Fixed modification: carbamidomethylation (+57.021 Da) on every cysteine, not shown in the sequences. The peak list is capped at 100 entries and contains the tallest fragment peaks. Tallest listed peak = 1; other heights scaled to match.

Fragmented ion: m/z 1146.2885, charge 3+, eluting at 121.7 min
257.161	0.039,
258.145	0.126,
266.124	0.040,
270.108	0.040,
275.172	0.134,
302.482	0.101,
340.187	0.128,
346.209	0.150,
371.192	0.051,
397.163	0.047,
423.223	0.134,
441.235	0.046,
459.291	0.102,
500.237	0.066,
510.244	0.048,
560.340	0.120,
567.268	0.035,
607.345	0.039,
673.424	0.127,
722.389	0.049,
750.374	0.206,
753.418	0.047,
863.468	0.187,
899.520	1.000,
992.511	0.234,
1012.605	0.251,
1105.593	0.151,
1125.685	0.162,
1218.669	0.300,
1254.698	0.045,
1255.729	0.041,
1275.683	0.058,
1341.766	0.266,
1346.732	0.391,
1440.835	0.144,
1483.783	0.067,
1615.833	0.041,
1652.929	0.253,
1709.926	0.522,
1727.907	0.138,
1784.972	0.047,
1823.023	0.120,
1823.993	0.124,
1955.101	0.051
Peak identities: 275.172 (y2), 346.209 (y3), 459.291 (y4), 560.340 (y5), 673.424 (y6), 899.520 (y8), 1012.605 (y9), 1125.685 (y10), 1341.766 (y12), 1440.835 (y13), 1652.929 (y15), 1709.926 (y16), 1823.023 (y17), 750.374 (b7), 863.468 (b8), 992.511 (b9), 1105.593 (b10), 1218.669 (b11), 1275.683 (b12), 1346.732 (b13), 1483.783 (b14), 1727.907 (b16), 1784.972 (b17), 257.161 (y2-18), 258.145 (y2-17), 423.223 (b8-18(2+)), 266.124 (internal-GAH), 270.108 (internal-GPD), 340.187 (internal-LPE), 371.192 (internal-IADA), 397.163 (internal-GAHM), 441.235 (internal-PELT)
Top hit: LIADAEHLELIGAHMIGPDVSELLPELTLAQK
Conf.: high
Chemical formula: C154H254N38O48S
Theoretical neutral mass: 3435.8323 Da
Explained intensity: 89%
Bond coverage: 21 of 31
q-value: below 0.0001
Order taken from the database: L1-H7, P18-D19, S21-E22, P25-E26, Q31-K32

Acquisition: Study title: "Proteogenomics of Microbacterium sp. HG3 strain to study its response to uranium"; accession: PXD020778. Organism: Microbacterium sp. Sample conditions: strain: HG3. The proteins were cleaved with trypsin. The instrument used was Q Exactive HF.